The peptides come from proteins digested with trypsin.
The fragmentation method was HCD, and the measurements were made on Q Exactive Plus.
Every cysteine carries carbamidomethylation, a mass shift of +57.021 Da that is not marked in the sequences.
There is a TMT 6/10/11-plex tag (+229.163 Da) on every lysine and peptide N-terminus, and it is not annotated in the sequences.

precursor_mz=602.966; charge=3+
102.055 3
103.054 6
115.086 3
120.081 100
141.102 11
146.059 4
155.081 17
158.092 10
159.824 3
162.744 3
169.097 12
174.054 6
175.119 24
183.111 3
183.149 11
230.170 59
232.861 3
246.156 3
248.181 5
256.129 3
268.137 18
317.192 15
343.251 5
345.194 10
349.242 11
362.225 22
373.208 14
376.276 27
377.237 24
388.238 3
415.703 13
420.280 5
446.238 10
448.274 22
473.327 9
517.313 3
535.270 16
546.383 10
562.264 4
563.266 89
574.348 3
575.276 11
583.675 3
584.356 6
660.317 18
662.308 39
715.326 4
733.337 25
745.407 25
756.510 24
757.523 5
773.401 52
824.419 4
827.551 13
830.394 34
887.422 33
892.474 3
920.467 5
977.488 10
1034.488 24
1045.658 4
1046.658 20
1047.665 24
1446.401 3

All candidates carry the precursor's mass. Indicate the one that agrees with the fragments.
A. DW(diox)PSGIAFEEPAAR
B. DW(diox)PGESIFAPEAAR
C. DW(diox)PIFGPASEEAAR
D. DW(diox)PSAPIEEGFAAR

Answer: C
Totals of matched b and y ions: 6 for A, 7 for B, 17 for C and 6 for D.

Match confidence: 90%
Fragment annotation:
175.119,y1
246.156,y2
317.192,y3
446.238,y4
575.276,y5
662.308,y6
733.337,y7
830.394,y8
415.703,y8(2+)
887.422,y9
1034.488,y10
345.194,b1
563.266,b2
660.317,b3
773.401,b4
920.467,b5
977.488,b6
158.092,y1-17
715.326,y7-18
535.270,a2
745.407,a4
892.474,a5
141.102,PA-28 internal
155.081,GP internal
169.097,PA internal
256.129,PAS internal
102.055,E immonium
120.081,F immonium
230.170,cleaved tag